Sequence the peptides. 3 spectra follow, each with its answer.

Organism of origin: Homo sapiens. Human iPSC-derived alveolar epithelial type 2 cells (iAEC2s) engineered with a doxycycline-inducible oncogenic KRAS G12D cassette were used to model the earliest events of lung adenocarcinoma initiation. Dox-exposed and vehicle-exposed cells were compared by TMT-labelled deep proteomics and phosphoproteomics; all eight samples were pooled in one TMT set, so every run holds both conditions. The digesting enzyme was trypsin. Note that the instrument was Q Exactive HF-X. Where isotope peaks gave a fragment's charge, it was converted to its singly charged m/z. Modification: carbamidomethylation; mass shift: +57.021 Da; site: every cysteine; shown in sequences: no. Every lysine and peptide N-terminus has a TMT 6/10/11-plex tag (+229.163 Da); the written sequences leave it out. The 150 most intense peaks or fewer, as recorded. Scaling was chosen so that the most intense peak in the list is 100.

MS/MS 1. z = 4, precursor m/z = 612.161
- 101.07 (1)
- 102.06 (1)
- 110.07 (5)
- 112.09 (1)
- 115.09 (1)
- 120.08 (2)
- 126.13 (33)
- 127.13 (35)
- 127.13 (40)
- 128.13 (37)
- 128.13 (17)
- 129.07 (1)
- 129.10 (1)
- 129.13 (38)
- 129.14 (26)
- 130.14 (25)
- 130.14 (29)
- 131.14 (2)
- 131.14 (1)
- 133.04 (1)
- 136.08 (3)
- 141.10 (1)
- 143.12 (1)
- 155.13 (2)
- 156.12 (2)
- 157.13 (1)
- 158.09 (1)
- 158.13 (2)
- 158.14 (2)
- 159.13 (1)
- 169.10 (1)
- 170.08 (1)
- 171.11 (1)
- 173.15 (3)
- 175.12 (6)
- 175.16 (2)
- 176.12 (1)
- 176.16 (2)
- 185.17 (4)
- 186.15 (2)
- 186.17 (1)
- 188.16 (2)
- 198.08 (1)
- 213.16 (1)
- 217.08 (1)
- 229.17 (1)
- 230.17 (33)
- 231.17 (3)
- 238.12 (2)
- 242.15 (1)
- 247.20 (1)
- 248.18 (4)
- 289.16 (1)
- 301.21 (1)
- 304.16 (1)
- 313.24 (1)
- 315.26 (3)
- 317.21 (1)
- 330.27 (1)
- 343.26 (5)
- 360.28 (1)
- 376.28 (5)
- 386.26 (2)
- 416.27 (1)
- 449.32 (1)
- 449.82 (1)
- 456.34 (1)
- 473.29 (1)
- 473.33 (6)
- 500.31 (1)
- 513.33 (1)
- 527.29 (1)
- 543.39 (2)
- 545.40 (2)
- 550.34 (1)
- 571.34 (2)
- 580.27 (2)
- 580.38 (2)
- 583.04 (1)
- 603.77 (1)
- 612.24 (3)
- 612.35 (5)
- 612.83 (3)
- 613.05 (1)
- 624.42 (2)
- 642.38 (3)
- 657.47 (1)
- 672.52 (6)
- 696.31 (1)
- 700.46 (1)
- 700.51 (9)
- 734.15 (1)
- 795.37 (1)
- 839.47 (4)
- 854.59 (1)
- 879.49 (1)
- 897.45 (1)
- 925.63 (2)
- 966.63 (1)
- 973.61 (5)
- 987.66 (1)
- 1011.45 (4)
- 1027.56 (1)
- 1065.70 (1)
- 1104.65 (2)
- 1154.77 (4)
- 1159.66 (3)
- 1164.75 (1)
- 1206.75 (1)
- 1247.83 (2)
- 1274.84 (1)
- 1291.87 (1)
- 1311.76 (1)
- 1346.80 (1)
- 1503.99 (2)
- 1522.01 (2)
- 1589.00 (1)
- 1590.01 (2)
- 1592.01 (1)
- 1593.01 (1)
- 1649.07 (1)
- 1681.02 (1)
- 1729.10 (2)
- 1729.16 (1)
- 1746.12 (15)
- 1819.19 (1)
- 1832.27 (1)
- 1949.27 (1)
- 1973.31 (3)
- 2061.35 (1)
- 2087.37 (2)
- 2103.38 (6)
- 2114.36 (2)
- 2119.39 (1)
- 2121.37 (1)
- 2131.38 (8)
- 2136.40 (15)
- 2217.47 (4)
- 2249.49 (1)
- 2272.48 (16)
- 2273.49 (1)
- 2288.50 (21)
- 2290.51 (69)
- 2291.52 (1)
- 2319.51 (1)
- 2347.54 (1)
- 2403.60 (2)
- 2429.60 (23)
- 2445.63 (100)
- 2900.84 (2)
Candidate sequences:
1. LKPGAPLRPKLNPK: 90%
Marked peaks: imm. R-NH3 at 112.09; tag reporter at 126.13; tag reporter at 127.13; tag reporter at 127.13; tag reporter at 128.13; tag reporter at 128.13; tag reporter at 129.13; tag reporter at 129.14; tag reporter at 130.14; tag reporter at 130.14; tag reporter at 131.14; tag reporter at 131.14; cleaved tag at 230.17; cleaved tag+i at 231.17; a1 at 315.26; b1 at 343.26; y1 at 376.28; y2 at 473.33; a2 at 672.52; y4 at 700.46; b2 at 700.51; b4 at 854.59; b5 at 925.63; y6 at 1154.77; b8-NH3 at 1274.84; b8 at 1291.87; y9-NH3 at 1503.99; y11 at 1649.07; y12-NH3 at 1729.10; b10-NH3 at 1729.16; y12 at 1746.12; b12 at 1973.31; y13 at 2103.38; precursor at 2445.63

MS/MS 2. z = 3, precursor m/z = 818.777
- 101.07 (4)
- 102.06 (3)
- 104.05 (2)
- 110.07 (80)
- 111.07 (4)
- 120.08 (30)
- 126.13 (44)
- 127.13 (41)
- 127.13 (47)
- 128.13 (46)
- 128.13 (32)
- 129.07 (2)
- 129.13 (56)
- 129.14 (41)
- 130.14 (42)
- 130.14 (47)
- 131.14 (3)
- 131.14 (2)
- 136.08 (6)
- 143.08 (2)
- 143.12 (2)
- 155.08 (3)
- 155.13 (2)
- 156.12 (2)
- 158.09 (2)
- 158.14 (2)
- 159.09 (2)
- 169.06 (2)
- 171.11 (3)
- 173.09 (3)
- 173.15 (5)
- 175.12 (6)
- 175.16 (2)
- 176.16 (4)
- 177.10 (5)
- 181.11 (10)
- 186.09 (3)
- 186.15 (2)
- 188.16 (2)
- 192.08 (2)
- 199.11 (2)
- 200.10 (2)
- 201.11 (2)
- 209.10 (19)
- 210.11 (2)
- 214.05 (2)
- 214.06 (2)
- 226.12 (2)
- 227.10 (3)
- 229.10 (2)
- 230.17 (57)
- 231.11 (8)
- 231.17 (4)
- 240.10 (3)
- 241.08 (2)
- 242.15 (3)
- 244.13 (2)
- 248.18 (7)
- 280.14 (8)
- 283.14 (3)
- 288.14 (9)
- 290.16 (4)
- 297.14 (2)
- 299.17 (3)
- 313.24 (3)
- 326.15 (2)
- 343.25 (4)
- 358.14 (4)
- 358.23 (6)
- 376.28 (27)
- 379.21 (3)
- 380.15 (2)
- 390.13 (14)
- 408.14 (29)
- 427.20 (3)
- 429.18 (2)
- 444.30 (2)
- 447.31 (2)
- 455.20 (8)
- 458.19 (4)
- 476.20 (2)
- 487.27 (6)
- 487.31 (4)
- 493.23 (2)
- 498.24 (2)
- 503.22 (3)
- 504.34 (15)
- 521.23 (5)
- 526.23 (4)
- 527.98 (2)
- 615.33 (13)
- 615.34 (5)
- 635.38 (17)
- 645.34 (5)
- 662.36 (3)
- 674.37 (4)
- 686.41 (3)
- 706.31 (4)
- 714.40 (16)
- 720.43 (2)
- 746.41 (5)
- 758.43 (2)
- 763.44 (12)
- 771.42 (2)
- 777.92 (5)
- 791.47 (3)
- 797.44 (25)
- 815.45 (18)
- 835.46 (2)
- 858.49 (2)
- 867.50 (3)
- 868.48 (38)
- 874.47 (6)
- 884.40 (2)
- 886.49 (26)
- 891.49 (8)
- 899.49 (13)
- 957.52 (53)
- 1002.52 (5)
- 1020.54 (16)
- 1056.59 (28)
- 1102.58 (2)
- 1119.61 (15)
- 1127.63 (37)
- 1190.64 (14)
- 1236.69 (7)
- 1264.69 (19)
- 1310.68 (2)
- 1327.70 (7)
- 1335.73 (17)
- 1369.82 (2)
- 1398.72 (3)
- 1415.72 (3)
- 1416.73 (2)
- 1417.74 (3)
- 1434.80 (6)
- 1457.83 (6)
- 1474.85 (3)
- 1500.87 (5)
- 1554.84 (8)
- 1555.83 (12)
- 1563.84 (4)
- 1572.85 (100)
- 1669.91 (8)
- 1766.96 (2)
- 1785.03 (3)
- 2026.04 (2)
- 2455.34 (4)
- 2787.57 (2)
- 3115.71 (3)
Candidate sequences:
1. QEQVTAAVAHAVEQQMQK: 99%
Marked peaks: imm. Q at 101.07; imm. E at 102.06; imm. M at 104.05; imm. H at 110.07; imm. H+i at 111.07; tag reporter at 126.13; tag reporter at 127.13; tag reporter at 127.13; tag reporter at 128.13; tag reporter at 128.13; tag reporter at 129.13; tag reporter at 129.14; tag reporter at 130.14; tag reporter at 130.14; tag reporter at 131.14; tag reporter at 131.14; int(AA) at 143.08; int(AV-CO) at 143.12; int(TA-H2O) at 155.08; int(AV) at 171.11; int(TA) at 173.09; int(AH-CO) at 181.11; int(AH) at 209.10; int(AH)+i at 210.11; int(TAA-H2O) at 226.12; cleaved tag at 230.17; cleaved tag+i at 231.17; int(AAV) at 242.15; int(TAA) at 244.13; int(AHA) at 280.14; b1 at 358.23; y1 at 376.28; int(AVAH) at 379.21; b2 at 487.27; y2-NH3 at 487.31; y2 at 504.34; b3 at 615.33; y3 at 635.38; a4 at 686.41; b4 at 714.40; y4-NH3 at 746.41; y4 at 763.44; b5-H2O at 797.44; b5 at 815.45; a6 at 858.49; b6-H2O at 868.48; y5-NH3 at 874.47; b6 at 886.49; y5 at 891.49; b7 at 957.52; y6-H2O at 1002.52; y6 at 1020.54; b8 at 1056.59; y7-NH3 at 1102.58; y7 at 1119.61; b9 at 1127.63; y8 at 1190.64; a10 at 1236.69; b10 at 1264.69; y9-NH3 at 1310.68; y9 at 1327.70; b11 at 1335.73; b12 at 1434.80; b13 at 1563.84

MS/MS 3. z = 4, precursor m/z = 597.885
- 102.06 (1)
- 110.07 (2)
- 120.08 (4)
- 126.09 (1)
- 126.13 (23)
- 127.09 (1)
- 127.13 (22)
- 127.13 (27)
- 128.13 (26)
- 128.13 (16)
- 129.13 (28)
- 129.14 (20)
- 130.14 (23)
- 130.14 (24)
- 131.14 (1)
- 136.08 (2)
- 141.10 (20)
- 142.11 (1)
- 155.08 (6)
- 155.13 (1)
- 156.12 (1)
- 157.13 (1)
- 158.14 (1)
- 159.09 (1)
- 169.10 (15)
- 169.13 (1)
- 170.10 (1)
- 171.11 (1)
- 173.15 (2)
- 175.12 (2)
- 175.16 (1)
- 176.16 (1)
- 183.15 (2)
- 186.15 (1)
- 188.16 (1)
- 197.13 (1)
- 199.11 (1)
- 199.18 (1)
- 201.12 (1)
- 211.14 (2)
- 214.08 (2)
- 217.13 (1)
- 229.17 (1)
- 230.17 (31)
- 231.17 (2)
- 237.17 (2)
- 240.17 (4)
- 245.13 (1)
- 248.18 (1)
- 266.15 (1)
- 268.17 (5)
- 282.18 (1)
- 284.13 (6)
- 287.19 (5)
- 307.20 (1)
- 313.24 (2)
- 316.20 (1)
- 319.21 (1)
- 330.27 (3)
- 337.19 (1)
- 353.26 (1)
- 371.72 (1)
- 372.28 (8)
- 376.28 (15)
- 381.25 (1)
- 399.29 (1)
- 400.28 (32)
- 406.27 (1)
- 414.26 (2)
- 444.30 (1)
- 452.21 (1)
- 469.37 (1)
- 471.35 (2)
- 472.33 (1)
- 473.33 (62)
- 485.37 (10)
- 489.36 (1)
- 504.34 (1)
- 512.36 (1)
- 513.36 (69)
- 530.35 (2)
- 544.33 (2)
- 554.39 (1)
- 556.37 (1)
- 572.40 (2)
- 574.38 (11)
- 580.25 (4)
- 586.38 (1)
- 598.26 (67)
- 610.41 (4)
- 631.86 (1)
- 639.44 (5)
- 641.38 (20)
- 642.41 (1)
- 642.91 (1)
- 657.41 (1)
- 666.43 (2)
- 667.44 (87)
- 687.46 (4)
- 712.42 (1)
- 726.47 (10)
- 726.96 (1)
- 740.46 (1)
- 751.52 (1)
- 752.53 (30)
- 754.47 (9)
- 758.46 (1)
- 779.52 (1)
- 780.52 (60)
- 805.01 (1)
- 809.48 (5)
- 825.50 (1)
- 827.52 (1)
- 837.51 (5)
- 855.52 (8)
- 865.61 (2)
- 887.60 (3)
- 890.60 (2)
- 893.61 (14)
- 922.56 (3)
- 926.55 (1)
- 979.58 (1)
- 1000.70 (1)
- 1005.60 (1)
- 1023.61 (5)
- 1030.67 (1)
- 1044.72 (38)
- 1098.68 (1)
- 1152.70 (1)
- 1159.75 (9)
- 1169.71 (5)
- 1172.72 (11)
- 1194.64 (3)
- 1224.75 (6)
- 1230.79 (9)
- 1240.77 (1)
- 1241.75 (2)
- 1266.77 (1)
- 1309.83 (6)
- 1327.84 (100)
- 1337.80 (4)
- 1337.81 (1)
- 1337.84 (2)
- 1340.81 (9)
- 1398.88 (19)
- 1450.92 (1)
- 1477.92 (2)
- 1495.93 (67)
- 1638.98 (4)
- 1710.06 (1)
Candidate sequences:
1. GLLPGLLPAPADKLTPK: 99%
Marked peaks: tag reporter at 126.13; int(PG-CO) at 127.09; tag reporter at 127.13; tag reporter at 127.13; tag reporter at 128.13; tag reporter at 128.13; tag reporter at 129.13; tag reporter at 129.14; tag reporter at 130.14; tag reporter at 130.14; tag reporter at 131.14; int(PA-CO) at 141.10; int(PA-CO)+i at 142.11; int(PG) at 155.08; int(PA) at 169.10; int(PA)+i at 170.10; int(GL) at 171.11; int(LP-CO) at 183.15; int(TP) at 199.11; int(LP) at 211.14; cleaved tag at 230.17; cleaved tag+i at 231.17; y2^2 at 237.17; int(PAP) at 266.15; int(LPG) at 268.17; int(LPA) at 282.18; int(PAD) at 284.13; b1 at 287.19; int(PAPA) at 337.19; a2 at 372.28; y1 at 376.28; int(LLPG) at 381.25; b2 at 400.28; int(PAPAD) at 452.21; int(KL) at 471.35; y2 at 473.33; a3 at 485.37; b3 at 513.36; int(ADK) at 544.33; int(KLT-H2O) at 554.39; y3-H2O at 556.37; int(KLT) at 572.40; y3 at 574.38; int(DKL) at 586.38; b4 at 610.41; a5 at 639.44; int(PADK) at 641.38; int(ADKL) at 657.41; b5 at 667.44; y4 at 687.46; a6 at 752.53; int(PADKL) at 754.47; b6 at 780.52; y11^2 at 805.01; int(PAPADK) at 809.48; int(PADKLT) at 855.52; a7 at 865.61; b7 at 893.61; y5 at 1044.72; y6 at 1159.75; y7 at 1230.79; y8-H2O at 1309.83; y8 at 1327.84; y9 at 1398.88; y10-H2O at 1477.92; y10 at 1495.93